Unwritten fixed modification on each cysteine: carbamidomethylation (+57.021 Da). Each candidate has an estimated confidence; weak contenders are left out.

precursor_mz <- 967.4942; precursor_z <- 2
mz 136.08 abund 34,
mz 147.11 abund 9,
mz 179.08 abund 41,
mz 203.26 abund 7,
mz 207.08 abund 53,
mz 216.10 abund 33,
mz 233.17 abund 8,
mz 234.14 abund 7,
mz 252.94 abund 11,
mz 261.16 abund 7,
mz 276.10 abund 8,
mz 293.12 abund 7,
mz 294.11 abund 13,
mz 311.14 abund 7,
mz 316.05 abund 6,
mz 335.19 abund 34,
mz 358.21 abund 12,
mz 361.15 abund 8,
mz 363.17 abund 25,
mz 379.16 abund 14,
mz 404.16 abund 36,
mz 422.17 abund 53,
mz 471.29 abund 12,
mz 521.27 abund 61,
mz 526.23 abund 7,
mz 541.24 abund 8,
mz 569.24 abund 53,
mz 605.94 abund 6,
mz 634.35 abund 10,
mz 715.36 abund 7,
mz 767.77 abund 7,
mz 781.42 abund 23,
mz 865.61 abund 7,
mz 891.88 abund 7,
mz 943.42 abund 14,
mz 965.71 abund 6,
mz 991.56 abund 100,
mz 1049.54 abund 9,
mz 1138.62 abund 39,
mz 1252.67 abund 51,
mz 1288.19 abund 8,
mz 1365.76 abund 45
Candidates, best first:
  (carb)-YSQFINFPIFLWTSK 0.90
Mass error: -1.8 ppm | Explained intensity: 86% | Bonds covered: 13 of 14 | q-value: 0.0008 | Protein: Histidine kinase/HSP90-like ATPase domain-containing protein (NEMVEDRAFT_v1g181671, A7RT97) | Residues: 273-287 | Taxon: Nematostella vectensis | Observed mass: 1932.974 Da | Order not shown by the fragments: P8-I9
Peak annotations: 147.11: y(1) | 234.14: y(2) | 335.19: y(3) | 521.27: y(4) | 634.35: y(5) | 781.42: y(6) | 991.56: y(8) | 1138.62: y(9) | 1252.67: y(10) | 1365.76: y(11) | 207.08: b(1) | 294.11: b(2) | 422.17: b(3) | 569.24: b(4) | 943.42: b(7) | 276.10: b(2)-H2O | 404.16: b(3)-H2O | 179.08: a(1) | 541.24: a(4) | 216.10: int. SQ | 233.17: int. FI-CO | 261.16: int. FI | 358.21: int. FPI | 363.17: int. SQF | 471.29: int. PIFL | 136.08: immonium Y

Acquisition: Taxon: Nematostella vectensis. Digestion protease: trypsin. Acquired on Q Exactive. Fragments with a clear isotope pattern were recalculated as singly charged ions.